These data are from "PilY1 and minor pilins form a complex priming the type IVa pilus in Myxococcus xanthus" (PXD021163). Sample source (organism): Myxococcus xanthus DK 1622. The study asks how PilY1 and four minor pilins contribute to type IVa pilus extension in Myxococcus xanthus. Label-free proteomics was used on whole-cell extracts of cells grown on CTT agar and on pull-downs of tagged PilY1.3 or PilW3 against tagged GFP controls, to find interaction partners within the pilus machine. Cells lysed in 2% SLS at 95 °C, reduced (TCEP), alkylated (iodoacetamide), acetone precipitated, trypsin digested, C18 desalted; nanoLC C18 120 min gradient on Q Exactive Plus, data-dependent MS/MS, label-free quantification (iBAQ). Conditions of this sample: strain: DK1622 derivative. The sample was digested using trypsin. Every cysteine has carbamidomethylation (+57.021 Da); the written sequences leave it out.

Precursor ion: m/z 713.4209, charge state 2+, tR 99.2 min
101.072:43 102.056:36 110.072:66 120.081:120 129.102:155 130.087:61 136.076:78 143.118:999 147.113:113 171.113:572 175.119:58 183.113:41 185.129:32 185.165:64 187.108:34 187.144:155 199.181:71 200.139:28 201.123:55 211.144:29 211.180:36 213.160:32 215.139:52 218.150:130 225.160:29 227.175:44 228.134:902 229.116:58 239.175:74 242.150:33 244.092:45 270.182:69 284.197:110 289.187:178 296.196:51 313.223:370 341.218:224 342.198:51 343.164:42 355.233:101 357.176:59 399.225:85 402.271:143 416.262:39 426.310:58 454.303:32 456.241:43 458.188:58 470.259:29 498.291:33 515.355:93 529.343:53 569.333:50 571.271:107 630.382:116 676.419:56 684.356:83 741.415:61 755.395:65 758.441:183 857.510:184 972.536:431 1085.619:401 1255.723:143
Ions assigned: y1 147.113; y2 218.150; y3 289.187; y4 402.271; y5 515.355; y6 630.382; y7 758.441; y8 857.510; y9 972.536; y10 1085.619; y12 1255.723; b2 171.113; b3 228.134; b4 341.218; b5 454.303; b6 569.333; y1-H2O 129.102; y1-NH3 130.087; y2-NH3 201.123; y7-NH3 741.415; a2 143.118; a3 200.139; a4 313.223; a5 426.310; internal LA 185.129; internal LL-CO 199.181; internal LL 227.175; internal LD 229.116; internal QD 244.092; internal VGL 270.182; internal GLL 284.197; internal DVQ 343.164; internal QDL 357.176; internal GLLD 399.225; internal DVQD 458.188; internal QDLL 470.259; imm. Q 101.072
Ranked matches:
1. AVGLLDVQDLLAAK	99%
PTMs: none | Calculated mass: 1424.8239 Da | Bonds covered: 12 of 13 | Species: Myxococcus xanthus